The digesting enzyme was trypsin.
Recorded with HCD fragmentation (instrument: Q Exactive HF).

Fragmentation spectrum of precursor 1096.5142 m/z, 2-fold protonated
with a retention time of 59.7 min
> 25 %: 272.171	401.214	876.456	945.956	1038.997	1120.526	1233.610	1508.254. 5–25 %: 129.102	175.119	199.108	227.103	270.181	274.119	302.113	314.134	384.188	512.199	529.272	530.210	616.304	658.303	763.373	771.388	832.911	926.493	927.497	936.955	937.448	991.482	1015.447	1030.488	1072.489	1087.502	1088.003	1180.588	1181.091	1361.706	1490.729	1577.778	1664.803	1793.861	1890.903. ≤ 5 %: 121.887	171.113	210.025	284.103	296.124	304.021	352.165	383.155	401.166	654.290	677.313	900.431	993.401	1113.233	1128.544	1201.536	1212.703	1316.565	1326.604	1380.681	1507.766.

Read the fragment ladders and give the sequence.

Given a precursor m/z of 1096.5142 and a charge of 2+, the neutral mass equals 2191.014 Da.

Beginning at water plus a proton (19.018), read the y ions from the C-terminus:
y1 175.119: +156.101 = R
y3 401.214: +226.095 = a gap consistent with E + P
y4 529.272: +128.058 = Q
y5 616.304: +87.032 = S
y6 763.373: +147.069 = F
y7 876.456: +113.083 = L/I
y8 991.482: +115.026 = D
y9 1120.526: +129.044 = E
y10 1233.610: +113.084 = L/I
y11 1361.706: +128.096 = K
y13 1577.778: +216.072 = a gap consistent with D + T, or E + S
y14 1664.803: +87.025 = S
y15 1793.861: +129.058 = E
y16 1890.903: +97.042 = P
Remaining mass between the last y ion and MH+: 301.12 = a gap consistent with D + W

b ladder from the N-terminus, baseline proton = 1.007:
b2 302.113: +301.106 = a gap consistent with D + W
b ion 1072.489: +770.376 = a stretch that the mass alone does not identify
b ion 1201.536: +129.047 = E
b ion 1316.565: +115.029 = D

Partial sequence: [gap 301.106]PES[gap 216.072]KLEDLFSQ[gap 226.095]R. L is written for L/I.

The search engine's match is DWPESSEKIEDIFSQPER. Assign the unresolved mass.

DW accounts for the 301.106 gap (calc. 301.106).
SE accounts for the 216.072 gap (calc. 216.075).
PE accounts for the 226.095 gap (calc. 226.095).
The whole peptide comes to 2191.007 Da, against 2191.014 measured.

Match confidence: confident, 99%
Fragment assignments:
y1+	175.119
PE-CO internal	199.108
PE internal	227.103
a2+	274.119
b2-H2O+	284.103
PES-H2O internal	296.124
b2+	302.113
PES internal	314.134
y3-NH3+	384.188
PESS internal	401.166
y3+	401.214
y4+	529.272
PESSE internal	530.210
y5+	616.304
PESSEK internal	658.303
y6+	763.373
y14++	832.911
y7+	876.456
y16-H2O++	936.955
y16-NH3++	937.448
y16++	945.956
y8+	991.482
y17-NH3++	1030.488
y17++	1038.997
b9+	1072.489
parent-H2O++	1087.502
parent-NH3++	1088.003
y9+	1120.526
b10+	1201.536
y10+	1233.610
b11+	1316.565
y11+	1361.706
y13+	1577.778
y14+	1664.803
y15+	1793.861
y16+	1890.903